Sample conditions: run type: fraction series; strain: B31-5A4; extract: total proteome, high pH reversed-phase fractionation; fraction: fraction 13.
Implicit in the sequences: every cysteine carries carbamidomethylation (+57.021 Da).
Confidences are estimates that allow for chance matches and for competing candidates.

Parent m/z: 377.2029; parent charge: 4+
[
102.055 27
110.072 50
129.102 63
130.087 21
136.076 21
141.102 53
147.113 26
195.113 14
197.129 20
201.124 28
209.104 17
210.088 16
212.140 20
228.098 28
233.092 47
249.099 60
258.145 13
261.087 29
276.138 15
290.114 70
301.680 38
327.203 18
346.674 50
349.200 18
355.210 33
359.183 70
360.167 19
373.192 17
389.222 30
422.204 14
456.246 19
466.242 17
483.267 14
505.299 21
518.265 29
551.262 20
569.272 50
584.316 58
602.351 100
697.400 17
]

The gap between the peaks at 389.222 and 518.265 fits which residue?
Gap of 129.043 observed, consistent with residue mass 129.043 for glutamate (E).

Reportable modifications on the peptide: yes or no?
Modified: yes (oxidation on M2).

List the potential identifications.
KM[+15.9949]LELDGTPTKEK
Confidence: confident, 99%

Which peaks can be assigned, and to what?
imm(E) (102.055), y1-H2O+ (129.102), y1-NH3+ (130.087), y1+ (147.113), b3++ (195.113), b2-CH4SO+ (212.140), y2-H2O+ (258.145), b2+ (276.138), y5++ (301.680), internal PTK (327.203), b3+ (389.222), internal PTKE (456.246), y4+ (505.299), b4+ (518.265), y5+ (602.351)

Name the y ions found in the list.
y1, y4 and y5.

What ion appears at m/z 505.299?
The ion at m/z 505.299 is y4+, corresponding to the last 4 residues (TKEK), charge 1+.

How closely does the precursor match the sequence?
Theoretical m/z = 377.2025, thus error = +1.2 ppm.

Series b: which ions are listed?
b2, b3 and b4.